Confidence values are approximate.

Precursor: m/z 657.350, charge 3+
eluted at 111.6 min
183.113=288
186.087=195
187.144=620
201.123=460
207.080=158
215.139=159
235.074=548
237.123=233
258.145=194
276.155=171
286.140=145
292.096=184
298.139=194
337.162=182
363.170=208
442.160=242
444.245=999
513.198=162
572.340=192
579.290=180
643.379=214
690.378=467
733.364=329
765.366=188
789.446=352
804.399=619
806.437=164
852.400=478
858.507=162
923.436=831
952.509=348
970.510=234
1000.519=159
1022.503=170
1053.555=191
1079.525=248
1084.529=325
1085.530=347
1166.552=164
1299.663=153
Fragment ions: 690.378: y7, 789.446: y8, 952.509: y9, 1053.555: y10, 337.162: b3, 733.364: b7, 804.399: b8, 1000.519: b10-18
Match: QAHPDAIAITYVNSSAAIK, 90%
Mods: none
Formula: C87H140N24O28
Intensity explained: 22%
Backbone bonds with an ion: 7 of 18
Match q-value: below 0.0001
Protein: Quinolinate synthase (nadA, Q8KEW2)
Protein's organism: Chlorobaculum tepidum
Looks chimeric with: M(+15.99)SGVASWFQER [z=2] - 235.074: b2, 292.096: b3, 579.290: y4, 765.366: y5, 852.400: y6, 923.436: y7, 1022.503: y8, 1079.525: y9, 1166.552: y10

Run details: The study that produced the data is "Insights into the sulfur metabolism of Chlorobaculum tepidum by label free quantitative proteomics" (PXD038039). The sample material stems from Chlorobaculum tepidum TLS. Enzyme used for proteolysis: trypsin. These are HCD spectra.